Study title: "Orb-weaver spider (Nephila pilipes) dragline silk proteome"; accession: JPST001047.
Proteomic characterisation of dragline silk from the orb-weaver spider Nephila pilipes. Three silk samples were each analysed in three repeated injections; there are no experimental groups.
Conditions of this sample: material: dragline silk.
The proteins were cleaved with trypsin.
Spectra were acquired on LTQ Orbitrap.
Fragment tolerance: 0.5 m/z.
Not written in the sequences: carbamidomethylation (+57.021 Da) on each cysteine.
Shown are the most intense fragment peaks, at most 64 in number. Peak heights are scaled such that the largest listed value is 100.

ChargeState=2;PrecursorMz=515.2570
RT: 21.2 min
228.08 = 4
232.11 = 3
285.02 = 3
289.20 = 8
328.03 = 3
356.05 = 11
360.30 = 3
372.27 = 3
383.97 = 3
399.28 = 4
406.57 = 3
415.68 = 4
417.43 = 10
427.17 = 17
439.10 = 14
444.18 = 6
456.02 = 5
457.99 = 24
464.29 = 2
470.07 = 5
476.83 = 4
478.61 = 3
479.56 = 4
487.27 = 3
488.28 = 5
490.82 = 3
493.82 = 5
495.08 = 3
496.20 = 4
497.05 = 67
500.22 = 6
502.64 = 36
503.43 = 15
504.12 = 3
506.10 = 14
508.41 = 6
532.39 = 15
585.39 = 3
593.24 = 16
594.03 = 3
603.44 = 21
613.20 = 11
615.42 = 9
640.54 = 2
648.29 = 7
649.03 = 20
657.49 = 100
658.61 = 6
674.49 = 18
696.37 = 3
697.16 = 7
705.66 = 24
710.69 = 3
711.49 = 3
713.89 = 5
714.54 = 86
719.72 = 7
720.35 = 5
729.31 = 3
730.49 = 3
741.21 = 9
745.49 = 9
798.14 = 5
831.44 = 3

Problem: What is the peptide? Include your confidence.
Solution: AAAAAAADGAGGR (99%)

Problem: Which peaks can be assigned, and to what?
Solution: 603.44 is y7, 674.49 is y8, 427.17 is b6, 532.39 is y6, 356.05 is b5, 613.20 is b8, 417.43 is y5, 741.21 is b10, 745.49 is y9, 289.20 is y3, 232.11 is y2, 360.30 is y4

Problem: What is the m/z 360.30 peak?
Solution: m/z 360.30 is labelled y4, which refers to the last 4 residues (AGGR), charge 1+.

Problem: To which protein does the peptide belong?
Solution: Major ampullate spidroin 3C variant 1 (MaSp3C1, A0A8X6USJ2), residues 476 to 488 (other genes whose proteins hold it: 1).

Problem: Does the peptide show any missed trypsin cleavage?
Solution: Count: 0.

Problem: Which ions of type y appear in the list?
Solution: y2, y3, y4, y5, y6, y7, y8 and y9.